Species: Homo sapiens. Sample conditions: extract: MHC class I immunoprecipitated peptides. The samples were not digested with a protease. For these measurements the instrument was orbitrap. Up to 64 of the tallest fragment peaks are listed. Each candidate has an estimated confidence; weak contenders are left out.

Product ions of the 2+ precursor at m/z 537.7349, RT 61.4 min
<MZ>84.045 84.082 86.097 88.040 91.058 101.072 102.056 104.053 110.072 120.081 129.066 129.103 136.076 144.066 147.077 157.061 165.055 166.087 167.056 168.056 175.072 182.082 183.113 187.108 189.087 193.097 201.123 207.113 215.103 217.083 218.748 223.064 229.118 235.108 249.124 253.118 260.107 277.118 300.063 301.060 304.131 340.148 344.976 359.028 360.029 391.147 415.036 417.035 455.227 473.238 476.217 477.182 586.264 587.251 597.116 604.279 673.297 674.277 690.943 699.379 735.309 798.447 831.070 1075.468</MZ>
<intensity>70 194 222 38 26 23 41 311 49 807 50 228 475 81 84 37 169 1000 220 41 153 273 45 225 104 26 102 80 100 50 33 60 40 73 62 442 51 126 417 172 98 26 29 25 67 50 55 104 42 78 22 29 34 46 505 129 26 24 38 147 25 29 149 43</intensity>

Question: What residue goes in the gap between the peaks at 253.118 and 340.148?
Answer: Gap of 87.030 observed, consistent with residue mass 87.032 for serine (S).

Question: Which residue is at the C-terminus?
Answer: Phenylalanine [F].

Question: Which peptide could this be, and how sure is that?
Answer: DTKQMMSSF
P(correct): 99%

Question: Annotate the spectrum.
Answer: {"84.045": "imm Q-NH3", "84.082": "imm K-NH3", "88.040": "a1+", "101.072": "imm Q", "104.053": "imm M", "120.081": "imm F", "166.087": "y1+", "189.087": "a2+", "217.083": "b2+", "235.108": "y2-H2O+", "253.118": "y2+", "340.148": "y3+", "391.147": "int. QMM", "455.227": "b4-H2O+", "473.238": "b4+", "586.264": "b5-H2O+", "587.251": "b5-NH3+", "604.279": "b5+", "735.309": "b6+"}

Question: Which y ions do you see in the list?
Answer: y1, y2 and y3.

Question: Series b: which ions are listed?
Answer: b2, b4, b5 and b6.

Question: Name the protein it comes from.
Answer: PAT complex subunit Asterix (WDR83OS, Q9Y284), residues 76 to 84.